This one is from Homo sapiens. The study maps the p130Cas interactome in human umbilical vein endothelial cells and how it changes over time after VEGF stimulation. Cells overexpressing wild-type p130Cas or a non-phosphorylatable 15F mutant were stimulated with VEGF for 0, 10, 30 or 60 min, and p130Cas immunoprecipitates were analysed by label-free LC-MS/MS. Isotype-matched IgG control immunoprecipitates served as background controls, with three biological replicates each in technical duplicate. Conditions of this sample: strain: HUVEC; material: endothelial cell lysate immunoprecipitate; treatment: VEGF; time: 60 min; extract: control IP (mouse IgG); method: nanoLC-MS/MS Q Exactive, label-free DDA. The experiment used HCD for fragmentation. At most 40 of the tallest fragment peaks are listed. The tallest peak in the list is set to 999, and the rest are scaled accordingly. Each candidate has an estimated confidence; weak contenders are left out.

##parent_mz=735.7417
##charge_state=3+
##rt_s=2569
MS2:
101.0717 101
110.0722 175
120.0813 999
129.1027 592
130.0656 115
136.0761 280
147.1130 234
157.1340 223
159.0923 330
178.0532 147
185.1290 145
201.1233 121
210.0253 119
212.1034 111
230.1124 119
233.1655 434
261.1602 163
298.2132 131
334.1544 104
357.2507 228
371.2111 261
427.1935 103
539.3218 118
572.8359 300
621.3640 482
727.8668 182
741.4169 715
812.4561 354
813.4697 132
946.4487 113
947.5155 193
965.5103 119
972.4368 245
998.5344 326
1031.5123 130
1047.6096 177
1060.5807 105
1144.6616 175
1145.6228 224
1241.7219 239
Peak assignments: 147.1130 = y1+ +K; 357.2507 = y3+ +PL; 741.4169 = y7+; 371.2111 = y7++; 812.4561 = y8+ +A; 998.5344 = y9+ +W; 947.5155 = b8+; 129.1027 = y1-H2O+; 120.0813 = imm. F; 159.0923 = imm. W
Match: SKKEDLVFIFWAPESAPLK - high
Explained intensity: 44%
Bond coverage: 6 of 18
Order taken from the database: S1-F8, I9-F10, P13-A16, P17-L18